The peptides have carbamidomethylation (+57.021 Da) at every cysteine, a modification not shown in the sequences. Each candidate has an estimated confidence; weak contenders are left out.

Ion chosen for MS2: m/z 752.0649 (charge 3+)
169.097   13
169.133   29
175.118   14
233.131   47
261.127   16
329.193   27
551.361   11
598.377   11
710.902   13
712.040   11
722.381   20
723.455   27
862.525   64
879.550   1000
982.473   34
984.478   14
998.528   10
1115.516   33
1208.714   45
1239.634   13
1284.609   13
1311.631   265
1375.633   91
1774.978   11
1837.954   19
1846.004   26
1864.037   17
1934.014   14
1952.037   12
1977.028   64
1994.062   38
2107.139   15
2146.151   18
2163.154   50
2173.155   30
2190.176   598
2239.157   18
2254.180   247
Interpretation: M(ox)IMATNRPDTLDPALLRPGR
Assignment confidence: 90%
Not ruled out: none
Elemental formula: C95H164N30O29S2 | Error: +0.3 ppm | Bonds covered: 8 of 19 | Neutral mass: 2253.173 Da | Stretches of unproven order: M3-R7, P8-D9, T10-D12, P13-L15, L16-R17, P18-G19
Peak labels:
- int(PA), 169.097
- y1, 175.118
- a2, 233.131
- b2, 261.127
- y3, 329.193
- int(PALLR), 551.361
- y5, 598.377
- y13++, 710.902
- y8-NH3, 862.525
- y8, 879.550
- b9-CH4SO, 982.473
- y11, 1208.714
- b12-CH4SO, 1311.631
- b12, 1375.633
- y17-NH3, 1846.004
- y18-NH3, 1977.028
- y18, 1994.062
- y19, 2107.139
- p, 2254.180

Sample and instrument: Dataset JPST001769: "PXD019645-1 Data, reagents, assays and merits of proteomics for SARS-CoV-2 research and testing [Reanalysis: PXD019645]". Peptides were produced with trypsin as the protease. Measured on Orbitrap Fusion Lumos.